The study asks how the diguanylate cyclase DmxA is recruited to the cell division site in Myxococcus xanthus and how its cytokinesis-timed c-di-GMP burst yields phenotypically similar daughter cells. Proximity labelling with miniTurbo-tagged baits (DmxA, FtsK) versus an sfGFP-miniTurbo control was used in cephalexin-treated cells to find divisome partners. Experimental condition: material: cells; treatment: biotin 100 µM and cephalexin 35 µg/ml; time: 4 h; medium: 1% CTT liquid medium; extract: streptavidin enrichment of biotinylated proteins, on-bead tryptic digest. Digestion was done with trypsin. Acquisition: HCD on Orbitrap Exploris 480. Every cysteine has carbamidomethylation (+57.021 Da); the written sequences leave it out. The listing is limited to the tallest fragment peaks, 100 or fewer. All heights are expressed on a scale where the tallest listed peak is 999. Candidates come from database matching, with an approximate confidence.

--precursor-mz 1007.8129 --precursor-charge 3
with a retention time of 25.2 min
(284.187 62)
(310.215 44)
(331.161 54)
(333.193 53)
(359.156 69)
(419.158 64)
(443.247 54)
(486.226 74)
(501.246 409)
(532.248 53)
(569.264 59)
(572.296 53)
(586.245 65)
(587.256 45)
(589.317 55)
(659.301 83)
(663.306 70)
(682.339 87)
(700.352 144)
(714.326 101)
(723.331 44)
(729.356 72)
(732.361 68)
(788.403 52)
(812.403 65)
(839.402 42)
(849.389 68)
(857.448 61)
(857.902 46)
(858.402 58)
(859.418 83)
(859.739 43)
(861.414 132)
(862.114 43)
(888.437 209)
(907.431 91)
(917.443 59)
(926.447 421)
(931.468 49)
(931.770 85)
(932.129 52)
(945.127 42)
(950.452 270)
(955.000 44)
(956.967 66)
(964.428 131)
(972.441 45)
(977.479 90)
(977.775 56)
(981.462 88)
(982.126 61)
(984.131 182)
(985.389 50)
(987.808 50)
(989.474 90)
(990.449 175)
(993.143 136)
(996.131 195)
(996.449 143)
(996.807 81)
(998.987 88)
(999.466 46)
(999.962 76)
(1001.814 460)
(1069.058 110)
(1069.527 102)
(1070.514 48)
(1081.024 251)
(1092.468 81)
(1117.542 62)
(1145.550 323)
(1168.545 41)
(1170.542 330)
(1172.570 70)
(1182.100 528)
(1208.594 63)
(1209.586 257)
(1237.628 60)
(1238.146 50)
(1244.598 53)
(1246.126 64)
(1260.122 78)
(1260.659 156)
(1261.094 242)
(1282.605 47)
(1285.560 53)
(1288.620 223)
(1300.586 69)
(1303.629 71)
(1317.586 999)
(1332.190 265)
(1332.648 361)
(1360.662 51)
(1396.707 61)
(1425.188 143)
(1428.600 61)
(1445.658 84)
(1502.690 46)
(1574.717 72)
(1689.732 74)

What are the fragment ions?
501.246  y3 +YYR
729.356  y5 +LD
858.402  y6 +E
972.441  y7 +N
1170.542  y9 +TP
1285.560  y10 +D
857.902  y13^2 +CRI
907.431  y14^2 +V
956.967  y15^2 +V
1081.024  y17^2 +FT
1145.550  y18^2 +E
1209.586  y19^2 +K
1260.122  y20^2 +T
1288.620  y21^2 +G
1425.188  y24^2 +GES
950.452  y24^3
984.131  y25^3 +T
359.156  b4
732.361  b8
1208.594  b12
812.403  b15^2 +VCR
926.447  b17^2 +ID
1261.094  b23^2
849.389  y13-NH3^2
998.987  y16-NH3^2
586.245  b7-H2O
990.449  b10-H2O
1092.468  b11-NH3
917.443  b17-H2O^2
331.161  a4
1001.814  precursor-H2O^3

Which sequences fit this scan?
{"ATGESGTKEFTVVCRIDTPNELDYYR": "99%"}